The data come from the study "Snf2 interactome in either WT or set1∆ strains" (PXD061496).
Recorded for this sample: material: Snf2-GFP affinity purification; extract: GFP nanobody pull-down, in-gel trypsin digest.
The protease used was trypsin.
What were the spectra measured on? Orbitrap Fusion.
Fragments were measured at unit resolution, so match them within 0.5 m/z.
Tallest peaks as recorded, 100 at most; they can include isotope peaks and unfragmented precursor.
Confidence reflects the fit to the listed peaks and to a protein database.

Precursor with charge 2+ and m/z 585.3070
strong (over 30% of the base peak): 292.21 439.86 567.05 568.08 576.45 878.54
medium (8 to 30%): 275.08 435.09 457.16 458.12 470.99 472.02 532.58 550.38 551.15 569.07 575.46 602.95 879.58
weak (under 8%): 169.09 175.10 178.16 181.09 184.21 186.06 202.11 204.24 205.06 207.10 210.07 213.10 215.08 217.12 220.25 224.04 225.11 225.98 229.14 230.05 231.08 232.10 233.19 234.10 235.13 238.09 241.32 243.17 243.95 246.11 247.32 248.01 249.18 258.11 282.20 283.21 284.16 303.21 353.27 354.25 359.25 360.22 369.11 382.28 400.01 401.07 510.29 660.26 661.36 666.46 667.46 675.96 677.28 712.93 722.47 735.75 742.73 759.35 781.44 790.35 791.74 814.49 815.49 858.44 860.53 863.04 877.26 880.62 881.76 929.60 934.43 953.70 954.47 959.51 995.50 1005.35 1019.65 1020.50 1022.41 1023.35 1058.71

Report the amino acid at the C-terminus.
Arginine, i.e. R.

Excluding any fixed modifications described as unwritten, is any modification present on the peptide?
Modifications to report: none.

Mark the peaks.
y4 510.29; y6 666.46; y8 878.54; y8++ 439.86; b2 292.21; b8 858.44; y7-H2O++ 382.28; b2-NH3 275.08; precursor-H2O++ 576.45; y6 M+1 667.46; y8 M+1 879.58

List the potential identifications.
1. YQPDGVVVHR - probable

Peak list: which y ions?
y4, y6 and y8.

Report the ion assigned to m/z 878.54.
The ion y8 gives the peak at m/z 878.54; it corresponds to the last 8 residues (PDGVVVHR), charge 1+.